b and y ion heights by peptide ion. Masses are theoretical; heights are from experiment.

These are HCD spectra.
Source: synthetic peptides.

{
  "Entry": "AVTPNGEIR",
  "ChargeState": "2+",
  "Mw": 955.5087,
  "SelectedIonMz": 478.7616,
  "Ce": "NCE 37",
  "mz": [171.113, 175.119, 272.160, 288.203, 343.185, 393.709, 417.246, 474.267, 588.310, 685.363, 786.410],
  "rel": [65, 17, 8, 33, 46, 5, 2, 25, 55, 100, 27],
  "ann": ["b2", "y1", "b3", "y2", "y6^2", "y7^2", "y3", "y4", "y5", "y6", "y7"]
}

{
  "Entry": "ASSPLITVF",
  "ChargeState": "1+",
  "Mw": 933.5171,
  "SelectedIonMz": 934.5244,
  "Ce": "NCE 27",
  "mz": [166.086, 246.108, 265.155, 343.161, 366.202, 456.245, 479.286, 569.329, 670.377, 689.423, 769.445, 776.455],
  "rel": [2, 2, 15, 12, 4, 100, 15, 93, 54, 65, 40, 8],
  "ann": ["y1", "b3", "y2", "b4", "y3", "b5", "y4", "b6", "b7", "y6", "b8", "y7"]
}

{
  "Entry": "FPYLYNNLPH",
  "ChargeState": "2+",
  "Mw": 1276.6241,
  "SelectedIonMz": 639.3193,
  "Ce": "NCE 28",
  "mz": [156.077, 245.128, 253.130, 366.214, 408.192, 517.259, 521.276, 565.785, 594.299, 757.363, 870.447, 912.425, 1025.509, 1033.510, 1130.563],
  "rel": [25, 29, 100, 8, 20, 9, 17, 85, 22, 57, 65, 8, 11, 52, 11],
  "ann": ["y1", "b2", "y2", "y3", "b3", "y8^2", "b4", "y9^2", "y5", "y6", "y7", "b7", "b8", "y8", "y9"]
}

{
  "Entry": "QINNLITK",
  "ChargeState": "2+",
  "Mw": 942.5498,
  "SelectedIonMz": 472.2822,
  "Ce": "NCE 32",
  "mz": [147.113, 242.150, 248.160, 361.245, 470.236, 474.329, 583.320, 588.372, 702.414, 797.452, 815.499],
  "rel": [43, 6, 100, 35, 2, 22, 2, 21, 69, 3, 7],
  "ann": ["y1", "b2", "y2", "y3", "b4", "y4", "b5", "y5", "y6", "b7", "y7"]
}

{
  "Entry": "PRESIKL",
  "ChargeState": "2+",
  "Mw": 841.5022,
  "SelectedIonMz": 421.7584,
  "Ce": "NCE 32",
  "mz": [132.102, 235.622, 254.161, 260.197, 356.211, 383.204, 470.236, 583.320, 711.415, 745.457],
  "rel": [21, 5, 8, 21, 7, 4, 60, 100, 32, 7],
  "ann": ["y1", "b4^2", "b2", "y2", "b6^2", "b3", "b4", "b5", "b6", "y6"]
}